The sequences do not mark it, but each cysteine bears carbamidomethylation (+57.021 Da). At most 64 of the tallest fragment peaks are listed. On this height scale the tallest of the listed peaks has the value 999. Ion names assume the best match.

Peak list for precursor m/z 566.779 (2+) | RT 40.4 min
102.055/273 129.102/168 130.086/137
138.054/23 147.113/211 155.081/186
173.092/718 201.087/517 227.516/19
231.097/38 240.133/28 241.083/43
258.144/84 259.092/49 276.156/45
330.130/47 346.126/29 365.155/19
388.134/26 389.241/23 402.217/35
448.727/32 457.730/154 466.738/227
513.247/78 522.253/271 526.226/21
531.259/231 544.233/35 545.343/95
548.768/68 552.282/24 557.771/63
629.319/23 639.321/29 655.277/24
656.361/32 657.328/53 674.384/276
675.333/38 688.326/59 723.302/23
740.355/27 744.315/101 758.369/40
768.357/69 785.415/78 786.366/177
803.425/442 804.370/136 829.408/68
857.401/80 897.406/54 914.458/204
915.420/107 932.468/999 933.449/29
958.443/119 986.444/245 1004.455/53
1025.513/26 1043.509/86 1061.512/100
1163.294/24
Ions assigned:
147.113 y(1) +K
276.156 y(2) +E
389.241 y(3) +L
545.343 y(4) +R
674.384 y(5) +E
803.425 y(6) +E
402.217 y(6)^2+
932.468 y(7) +E
466.738 y(7)^2+
1061.512 y(8) +E
531.259 y(8)^2+
201.087 b(2) +AE
330.130 b(3) +E
744.315 b(6) +EER
857.401 b(7) +L
986.444 b(8) +E
129.102 y(1)-H2O
130.086 y(1)-NH3
258.144 y(2)-H2O
785.415 y(6)-H2O
914.458 y(7)-H2O
457.730 y(7)-H2O^2+
1043.509 y(8)-H2O
522.253 y(8)-H2O^2+
173.092 a(2)
829.408 a(7)
958.443 a(8)
557.771 precursor-H2O^2+
231.097 internal EE-CO
241.083 internal EE-H2O
259.092 internal EE
388.134 internal EEE
544.233 internal EEER
102.055 E immonium
Ranking:
#1 AEEEERLEK (99%)
PTMs: none; Formula: C46H77N13O20; Bonds covered: 8 of 8; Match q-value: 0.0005; Protein: Respiratory supercomplex factor 2, mitochondrial (RCF2, P53721); Protein's organism: Saccharomyces cerevisiae; Residues whose order the peaks leave open: none

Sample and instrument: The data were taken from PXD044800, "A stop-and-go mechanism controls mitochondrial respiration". Taxon: Saccharomyces cerevisiae. Proteolysis was carried out with trypsin. Mass spectrometer: Orbitrap Exploris 480.